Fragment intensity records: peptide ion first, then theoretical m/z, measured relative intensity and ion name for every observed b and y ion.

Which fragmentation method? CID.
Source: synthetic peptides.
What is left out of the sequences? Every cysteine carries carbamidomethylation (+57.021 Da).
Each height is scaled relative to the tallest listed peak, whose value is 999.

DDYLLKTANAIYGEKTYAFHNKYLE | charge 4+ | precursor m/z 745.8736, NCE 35
	peak 261.14 20 (y2)
	peak 276.66 20 (y4^2+)
	peak 394.12 110 (b3)
	peak 395.53 30 (y9^3+)
	peak 402.21 60 (y6^2+)
	peak 424.21 20 (y3)
	peak 460.74 20 (b8^2+)
	peak 471.91 20 (y11^3+)
	peak 475.74 30 (y7^2+)
	peak 507.21 80 (b4)
	peak 511.26 10 (y8^2+)
	peak 533.93 50 (y13^3+)
	peak 552.30 30 (y4)
	peak 553.28 100 (b10^2+)
	peak 588.29 280 (y14^3+)
	peak 592.79 30 (y9^2+)
	peak 599.64 80 (b16^3+)
	peak 609.82 10 (b11^2+)
	peak 620.29 80 (b5)
	peak 625.98 100 (y15^3+)
	peak 643.31 30 (y10^2+)
	peak 649.66 20 (y16^3+)
	peak 653.99 30 (b17^3+)
	peak 666.35 100 (y5)
	peak 677.67 20 (b18^3+)
	peak 687.67 20 (y17^3+)
	peak 691.35 40 (b12^2+)
	peak 707.36 110 (y11^2+)
	peak 711.35 60 (y18^3+)
	peak 719.86 30 (b13^2+)
	peak 726.70 70 (b19^3+)
	peak 771.88 30 (y12^2+)
	peak 772.38 70 (b20^3+)
	peak 787.73 240 (y20^3+)
	peak 800.39 390 (y13^2+)
	peak 803.40 100 (y6)
	peak 810.40 50 (b21^3+)
	peak 825.43 320 (y21^3+)
	peak 848.43 30 (b15^2+)
	peak 849.44 40 (b7)
	peak 853.10 70 (b22^3+)
	peak 863.12 200 (y22^3+)
	peak 881.93 999 (y14^2+)
	peak 898.96 30 (b16^2+)
	peak 907.45 140 (b23^3+)
	peak 917.48 120 (y23^3+)
	peak 920.47 30 (b8)
	peak 938.47 180 (y15^2+)
	peak 950.47 40 (y7)
	peak 955.82 20 (y24^3+)
	peak 973.99 40 (y16^2+)
	peak 980.49 70 (b17^2+)
	peak 1016.01 10 (b18^2+)
	peak 1021.51 30 (y8)
	peak 1031.01 30 (y17^2+)
	peak 1034.52 40 (b9)
	peak 1066.53 40 (y18^2+)
	peak 1089.54 50 (b19^2+)
	peak 1105.55 150 (b10)
	peak 1117.05 100 (y19^2+)
	peak 1184.57 30 (y9)
	peak 1218.64 50 (b11)
	peak 1285.62 10 (y10)

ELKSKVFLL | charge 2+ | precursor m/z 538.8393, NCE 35
	peak 245.19 250 (y2)
	peak 417.78 500 (y7^2+)
	peak 473.29 749 (b8^2+)
	peak 474.32 999 (y8^2+)
	peak 706.45 500 (y6)

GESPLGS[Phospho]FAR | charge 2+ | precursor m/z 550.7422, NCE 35
	peak 175.12 40 (y1)
	peak 187.07 50 (b2)
	peak 246.16 30 (y2)
	peak 274.10 80 (b3)
	peak 365.67 140 (y6^2+)
	peak 371.16 10 (b4)
	peak 393.22 40 (y3)
	peak 414.19 589 (y7^2+)
	peak 457.71 689 (y8^2+)
	peak 484.24 100 (b5)
	peak 522.23 410 (y9^2+)
	peak 541.26 999 (b6)
	peak 560.22 30 (y4)
	peak 617.24 110 (y5)
	peak 708.26 10 (b7)
	peak 730.33 60 (y6)
	peak 827.38 230 (y7)
	peak 855.33 40 (b8)
	peak 914.41 70 (y8)
	peak 926.37 30 (b9)

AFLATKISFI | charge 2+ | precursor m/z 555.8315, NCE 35
	peak 219.11 410 (b2)
	peak 279.17 260 (y2)
	peak 332.20 460 (b3)
	peak 354.72 20 (y6^2+)
	peak 366.20 100 (y3)
	peak 373.23 10 (b7^2+)
	peak 390.24 20 (y7^2+)
	peak 403.23 300 (b4)
	peak 416.75 20 (b8^2+)
	peak 446.78 200 (y8^2+)
	peak 479.29 180 (y4)
	peak 490.28 270 (b9^2+)
	peak 504.28 210 (b5)
	peak 520.31 100 (y9^2+)
	peak 607.38 300 (y5)
	peak 632.38 140 (b6)
	peak 708.43 849 (y6)
	peak 745.46 300 (b7)
	peak 779.47 999 (y7)
	peak 832.49 400 (b8)
	peak 892.55 879 (y8)
	peak 979.56 420 (b9)

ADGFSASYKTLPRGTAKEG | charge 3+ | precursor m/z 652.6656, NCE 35
	peak 187.07 27 (b2)
	peak 244.09 27 (b3)
	peak 391.16 27 (b4)
	peak 408.22 41 (y8^2+)
	peak 464.76 55 (y9^2+)
	peak 505.26 41 (y5)
	peak 514.74 14 (b10^2+)
	peak 515.29 68 (y10^2+)
	peak 549.23 27 (b6)
	peak 562.28 41 (y6)
	peak 571.28 41 (b11^2+)
	peak 579.34 151 (y11^2+)
	peak 636.26 96 (b7)
	peak 660.87 14 (y12^2+)
	peak 697.86 14 (b13^2+)
	peak 704.38 246 (y13^2+)
	peak 739.90 356 (y14^2+)
	peak 776.89 41 (b15^2+)
	peak 783.42 999 (y15^2+)
	peak 799.33 27 (b8)
	peak 812.41 96 (b16^2+)
	peak 815.44 96 (y8)
	peak 856.95 68 (y16^2+)
	peak 876.46 629 (b17^2+)
	peak 885.46 424 (y17^2+)
	peak 928.52 27 (y9)
	peak 942.98 68 (y18^2+)
	peak 1028.47 27 (b10)
	peak 1029.57 55 (y10)
	peak 1141.55 14 (b11)

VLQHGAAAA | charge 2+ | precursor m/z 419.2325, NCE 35
	peak 161.09 110 (y2)
	peak 213.16 90 (b2)
	peak 232.13 70 (y3)
	peak 249.13 100 (y6^2+)
	peak 303.17 20 (y4)
	peak 313.16 10 (y7^2+)
	peak 339.19 60 (b7^2+)
	peak 341.22 30 (b3)
	peak 369.70 20 (y8^2+)
	peak 374.71 999 (b8^2+)
	peak 478.28 30 (b4)
	peak 497.25 40 (y6)
	peak 606.34 200 (b6)
	peak 625.31 210 (y7)
	peak 677.37 320 (b7)
	peak 738.39 20 (y8)
	peak 748.41 250 (b8)

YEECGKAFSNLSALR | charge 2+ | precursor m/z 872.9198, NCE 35
	peak 288.20 20 (y2)
	peak 293.11 50 (b2)
	peak 359.24 40 (y3)
	peak 380.72 20 (y7^2+)
	peak 419.67 20 (b7^2+)
	peak 422.16 60 (b3)
	peak 446.27 110 (y4)
	peak 493.21 10 (b8^2+)
	peak 553.82 30 (y10^2+)
	peak 559.36 60 (y5)
	peak 582.19 80 (b4)
	peak 593.75 10 (b10^2+)
	peak 639.21 70 (b5)
	peak 662.35 300 (y12^2+)
	peak 673.40 100 (y6)
	peak 693.80 10 (b12^2+)
	peak 726.87 450 (y13^2+)
	peak 729.32 30 (b13^2+)
	peak 760.43 380 (y7)
	peak 767.30 140 (b6)
	peak 785.86 10 (b14^2+)
	peak 791.39 110 (y14^2+)
	peak 838.34 210 (b7)
	peak 907.50 639 (y8)
	peak 978.54 999 (y9)
	peak 985.41 140 (b8)
	peak 1072.44 30 (b9)
	peak 1106.63 120 (y10)
	peak 1163.65 260 (y11)
	peak 1186.48 20 (b10)
	peak 1299.57 50 (b11)
	peak 1323.68 100 (y12)
	peak 1386.60 40 (b12)
	peak 1452.73 60 (y13)
	peak 1457.64 20 (b13)
	peak 1570.72 60 (b14)

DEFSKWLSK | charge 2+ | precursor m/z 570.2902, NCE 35
	peak 234.14 160 (y2)
	peak 245.08 190 (b2)
	peak 331.21 20 (y5^2+)
	peak 347.23 160 (y3)
	peak 374.72 30 (y6^2+)
	peak 392.15 50 (b3)
	peak 448.26 999 (y7^2+)
	peak 479.18 70 (b4)
	peak 497.24 30 (b8^2+)
	peak 512.78 519 (y8^2+)
	peak 533.31 340 (y4)
	peak 607.27 50 (b5)
	peak 661.40 190 (y5)
	peak 748.44 440 (y6)
	peak 793.35 80 (b6)
	peak 895.50 380 (y7)
	peak 906.44 160 (b7)
	peak 993.47 110 (b8)

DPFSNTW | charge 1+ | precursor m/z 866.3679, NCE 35
	peak 306.14 20 (y2)
	peak 360.16 100 (b3)
	peak 420.19 20 (y3)
	peak 447.19 80 (b4)
	peak 507.22 40 (y4)
	peak 561.23 150 (b5)
	peak 654.29 70 (y5)
	peak 662.28 999 (b6)
	peak 751.34 50 (y6)